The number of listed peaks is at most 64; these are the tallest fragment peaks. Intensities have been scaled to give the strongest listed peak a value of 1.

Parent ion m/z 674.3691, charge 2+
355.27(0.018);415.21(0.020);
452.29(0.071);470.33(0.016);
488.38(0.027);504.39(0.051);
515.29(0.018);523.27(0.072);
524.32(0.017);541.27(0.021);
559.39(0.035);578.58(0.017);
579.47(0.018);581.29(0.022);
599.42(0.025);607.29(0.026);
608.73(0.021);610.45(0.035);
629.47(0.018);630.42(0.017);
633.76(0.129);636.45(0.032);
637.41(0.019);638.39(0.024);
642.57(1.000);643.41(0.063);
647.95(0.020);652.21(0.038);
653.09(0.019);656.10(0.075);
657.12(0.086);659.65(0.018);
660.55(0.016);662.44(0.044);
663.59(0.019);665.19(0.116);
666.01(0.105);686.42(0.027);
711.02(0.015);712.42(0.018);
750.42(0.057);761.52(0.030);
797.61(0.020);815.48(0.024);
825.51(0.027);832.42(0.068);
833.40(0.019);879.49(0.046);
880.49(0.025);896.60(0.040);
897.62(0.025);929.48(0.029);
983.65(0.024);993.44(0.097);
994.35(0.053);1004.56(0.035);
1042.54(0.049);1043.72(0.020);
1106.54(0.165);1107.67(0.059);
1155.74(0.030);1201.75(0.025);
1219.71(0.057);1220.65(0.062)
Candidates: {"KILNENIASM[Oxidation]AK": "almost certain, 99%"}
Mods: oxidation on M10
Calculated monoisotopic mass: 1346.7228 Da
Mass error: +0.6 ppm
Matched intensity: 26%
Bonds covered: 8 of 11
Precursor neutral mass: 1346.724 Da
Assigned peaks:
m/z 523.27: y5
m/z 524.32: y5 13C
m/z 581.29: b5-NH3
m/z 610.45: y11²⁺
m/z 636.45: y6
m/z 665.19: precursor-H2O²⁺
m/z 712.42: b6
m/z 750.42: y7
m/z 825.51: b7
m/z 896.60: b8
m/z 897.62: b8 13C
m/z 983.65: b9
m/z 993.44: y9
m/z 994.35: y9 13C
m/z 1106.54: y10
m/z 1107.67: y10 13C
m/z 1219.71: y11

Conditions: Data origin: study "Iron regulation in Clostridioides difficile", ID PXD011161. The sample is from Clostridioides difficile 050-P50-2011. The sample: material: cells (cytoplasmic proteome); genotype: wild type; treatment: low iron; dose: 0.2 µM iron; time: exponential growth phase; medium: Clostridium difficile minimal medium (CDMM). Cleaved with trypsin. Setup: LTQ Orbitrap Elite, CID. Expect fragment mass errors of up to 0.5 m/z.